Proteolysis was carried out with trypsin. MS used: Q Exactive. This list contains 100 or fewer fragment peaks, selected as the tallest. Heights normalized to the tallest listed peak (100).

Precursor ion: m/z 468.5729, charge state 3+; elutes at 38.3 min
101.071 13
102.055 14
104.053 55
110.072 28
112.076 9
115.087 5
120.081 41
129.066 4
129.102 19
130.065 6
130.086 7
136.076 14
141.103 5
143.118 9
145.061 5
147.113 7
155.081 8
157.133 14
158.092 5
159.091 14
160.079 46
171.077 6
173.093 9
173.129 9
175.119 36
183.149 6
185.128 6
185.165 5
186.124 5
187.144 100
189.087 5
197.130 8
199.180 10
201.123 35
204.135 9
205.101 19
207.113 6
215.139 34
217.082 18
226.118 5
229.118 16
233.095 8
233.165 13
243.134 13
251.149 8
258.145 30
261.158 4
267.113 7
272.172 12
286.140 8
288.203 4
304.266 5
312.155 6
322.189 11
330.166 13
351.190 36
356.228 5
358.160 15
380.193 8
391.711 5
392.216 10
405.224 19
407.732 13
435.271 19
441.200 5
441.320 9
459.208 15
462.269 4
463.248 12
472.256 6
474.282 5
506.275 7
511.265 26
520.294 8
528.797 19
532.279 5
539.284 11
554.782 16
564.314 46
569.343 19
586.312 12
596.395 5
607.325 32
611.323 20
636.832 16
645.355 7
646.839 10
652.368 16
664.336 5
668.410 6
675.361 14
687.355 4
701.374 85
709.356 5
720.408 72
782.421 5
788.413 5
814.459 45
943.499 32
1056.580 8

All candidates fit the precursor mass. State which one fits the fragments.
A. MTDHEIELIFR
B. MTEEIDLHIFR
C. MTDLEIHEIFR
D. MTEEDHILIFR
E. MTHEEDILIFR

C. Matched b and y ions per candidate: 8 for A, 6 for B, 15 for C, 6 for D and 6 for E.

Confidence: 0.99
Marked peaks: E immonium at 102.055, M immonium at 104.053, H immonium at 110.072, F immonium at 120.081, y(1)-NH3+ at 158.092, y(1)+ at 175.119, a(2)+ at 205.101, b(2)+ at 233.095, internal-TDL-H2O at 312.155, y(2)+ at 322.189, internal-TDL at 330.166, y(5)++ at 351.190, internal-DLE at 358.160, internal-EIH at 380.193, y(6)++ at 407.732, y(3)+ at 435.271, internal-TDLE at 459.208, y(7)-H2O++ at 463.248, y(7)++ at 472.256, y(8)++ at 528.797, y(4)+ at 564.314, y(9)++ at 586.312, y(10)++ at 636.832, y(5)+ at 701.374, y(6)+ at 814.459, y(7)+ at 943.499, y(8)+ at 1056.580